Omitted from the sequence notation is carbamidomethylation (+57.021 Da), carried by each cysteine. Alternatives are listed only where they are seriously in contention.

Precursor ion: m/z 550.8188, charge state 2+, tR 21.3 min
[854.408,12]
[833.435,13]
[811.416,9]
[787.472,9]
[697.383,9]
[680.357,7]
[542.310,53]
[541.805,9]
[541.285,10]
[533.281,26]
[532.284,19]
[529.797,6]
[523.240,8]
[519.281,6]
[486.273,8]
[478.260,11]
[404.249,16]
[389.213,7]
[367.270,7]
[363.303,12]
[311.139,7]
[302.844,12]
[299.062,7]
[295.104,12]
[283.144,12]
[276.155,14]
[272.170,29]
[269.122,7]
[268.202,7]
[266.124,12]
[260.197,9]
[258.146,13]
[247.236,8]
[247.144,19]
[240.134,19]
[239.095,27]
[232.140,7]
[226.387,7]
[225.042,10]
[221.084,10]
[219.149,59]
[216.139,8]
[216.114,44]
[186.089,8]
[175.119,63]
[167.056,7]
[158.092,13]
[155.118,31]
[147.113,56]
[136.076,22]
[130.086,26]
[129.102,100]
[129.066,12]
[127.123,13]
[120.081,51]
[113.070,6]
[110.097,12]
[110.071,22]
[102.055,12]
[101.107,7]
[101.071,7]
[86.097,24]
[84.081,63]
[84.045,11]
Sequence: (+26)-KLVNTDKEK - 0.70
Measured neutral mass: 1099.623 Da
What each peak is: {"129.102": "y1-H2O", "84.081": "imm(K-NH3)", "147.113": "y1", "542.310": "prec-NH3++", "155.118": "b1", "130.086": "y1-NH3", "86.097": "imm(L/I)", "404.249": "y3", "276.155": "y2", "258.146": "y2-H2O", "833.435": "y7", "127.123": "a1", "102.055": "imm(E)", "84.045": "imm(E-H2O)", "697.383": "b6", "101.107": "imm(K)", "680.357": "b6-NH3", "268.202": "b2", "367.270": "b3", "519.281": "y4"}

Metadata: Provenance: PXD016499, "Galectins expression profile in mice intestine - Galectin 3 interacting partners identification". The sample material stems from Mus musculus. The sample: strain: C57BL/6; material: jejunum enterocytes. Proteins were cut into peptides with trypsin. Ions fragmented via HCD.